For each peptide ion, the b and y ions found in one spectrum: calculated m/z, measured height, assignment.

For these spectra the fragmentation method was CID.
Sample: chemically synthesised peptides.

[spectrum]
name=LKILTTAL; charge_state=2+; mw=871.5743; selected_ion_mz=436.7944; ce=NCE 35
132.102 Th / 130 <y1>, 203.139 Th / 110 <y2>, 234.681 Th / 20 <b4++>, 242.186 Th / 300 <b2>, 285.205 Th / 20 <b5++>, 304.187 Th / 140 <y3>
335.729 Th / 40 <b6++>, 355.270 Th / 90 <b3>, 371.247 Th / 220 <b7++>, 380.252 Th / 150 <y7++>, 405.234 Th / 999 <y4>, 468.354 Th / 989 <b4>
518.318 Th / 80 <y5>, 569.402 Th / 200 <b5>, 631.403 Th / 440 <y6>, 670.450 Th / 70 <b6>, 741.487 Th / 450 <b7>, 759.497 Th / 50 <y7>

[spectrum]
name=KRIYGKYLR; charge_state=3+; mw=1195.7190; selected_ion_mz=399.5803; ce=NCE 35
175.119 Th / 130 <y1>, 226.137 Th / 110 <y3++>, 285.203 Th / 20 <b2>, 288.203 Th / 270 <y2>, 290.184 Th / 60 <y4++>, 309.690 Th / 20 <b5++>
318.695 Th / 70 <y5++>, 373.737 Th / 330 <b6++>, 451.266 Th / 999 <y3>, 455.269 Th / 50 <b7++>, 456.769 Th / 40 <y7++>, 511.811 Th / 80 <b8++>
534.819 Th / 230 <y8++>, 561.351 Th / 50 <b4>, 579.361 Th / 50 <y4>, 618.372 Th / 140 <b5>, 636.383 Th / 100 <y5>, 746.467 Th / 20 <b6>

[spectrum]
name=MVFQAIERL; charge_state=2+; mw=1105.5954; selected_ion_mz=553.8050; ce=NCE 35
231.116 Th / 100 <b2>, 288.203 Th / 90 <y2>, 378.185 Th / 50 <b3>, 417.246 Th / 180 <y3>, 438.751 Th / 300 <y7++>, 488.258 Th / 999 <b8++>
506.243 Th / 80 <b4>, 530.330 Th / 350 <y4>, 577.280 Th / 100 <b5>, 601.367 Th / 240 <y5>, 690.364 Th / 100 <b6>, 729.425 Th / 130 <y6>
819.407 Th / 70 <b7>, 876.494 Th / 380 <y7>, 975.562 Th / 130 <y8>

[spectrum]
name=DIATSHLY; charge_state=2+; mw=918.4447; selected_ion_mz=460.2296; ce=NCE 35
182.081 Th / 80 <y1>, 229.118 Th / 370 <b2>, 295.165 Th / 30 <y2>, 300.155 Th / 110 <b3>, 346.174 Th / 20 <y6++>, 369.693 Th / 60 <b7++>
401.203 Th / 60 <b4>, 402.716 Th / 40 <y7++>, 432.224 Th / 80 <y3>, 519.256 Th / 100 <y4>, 620.304 Th / 230 <y5>, 625.294 Th / 20 <b6>
691.341 Th / 999 <y6>, 738.378 Th / 100 <b7>

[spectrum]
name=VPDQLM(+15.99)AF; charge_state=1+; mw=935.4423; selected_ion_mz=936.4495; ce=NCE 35
312.155 Th / 20 <b3>, 384.159 Th / 30 <y3>, 440.214 Th / 140 <b4>, 497.243 Th / 20 <y4>, 553.298 Th / 340 <b5>, 625.301 Th / 80 <y5>
700.333 Th / 460 <b6>, 771.371 Th / 999 <b7>, 837.381 Th / 300 <y7>

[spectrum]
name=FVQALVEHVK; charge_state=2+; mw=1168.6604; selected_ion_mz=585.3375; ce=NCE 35
246.181 Th / 102 <y2>, 247.144 Th / 254 <b2>, 362.721 Th / 17 <y6++>, 375.203 Th / 305 <b3>, 383.240 Th / 203 <y3>, 398.240 Th / 34 <y7++>
446.240 Th / 254 <b4>, 462.269 Th / 423 <y8++>, 462.751 Th / 169 <b8++>, 512.283 Th / 914 <y4>, 559.324 Th / 305 <b5>, 611.351 Th / 847 <y5>
658.392 Th / 186 <b6>, 724.435 Th / 728 <y6>, 787.435 Th / 119 <b7>, 795.472 Th / 999 <y7>, 923.531 Th / 813 <y8>, 924.494 Th / 491 <b8>
1022.599 Th / 102 <y9>, 1023.562 Th / 372 <b9>

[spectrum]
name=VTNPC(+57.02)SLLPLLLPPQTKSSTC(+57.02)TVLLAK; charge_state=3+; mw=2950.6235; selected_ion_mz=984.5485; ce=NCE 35
772.366 Th / 44 <b7>, 815.945 Th / 622 <y15++>, 885.450 Th / 133 <b8>, 929.029 Th / 44 <y17++>, 1034.098 Th / 999 <y19++>, 1090.640 Th / 333 <y20++>
1147.182 Th / 155 <y21++>, 1190.698 Th / 178 <y22++>, 1208.671 Th / 22 <b11>, 1270.713 Th / 67 <y23++>, 1319.240 Th / 844 <y24++>, 1321.755 Th / 89 <b12>
1376.261 Th / 67 <y25++>, 1630.883 Th / 22 <y15>

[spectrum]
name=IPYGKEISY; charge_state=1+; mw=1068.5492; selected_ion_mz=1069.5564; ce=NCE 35
374.207 Th / 20 <b3>, 431.229 Th / 30 <b4>, 559.324 Th / 210 <b5>, 639.335 Th / 40 <y5>, 688.366 Th / 390 <b6>, 696.356 Th / 180 <y6>
801.451 Th / 999 <b7>, 859.420 Th / 100 <y7>, 888.483 Th / 519 <b8>, 956.472 Th / 200 <y8>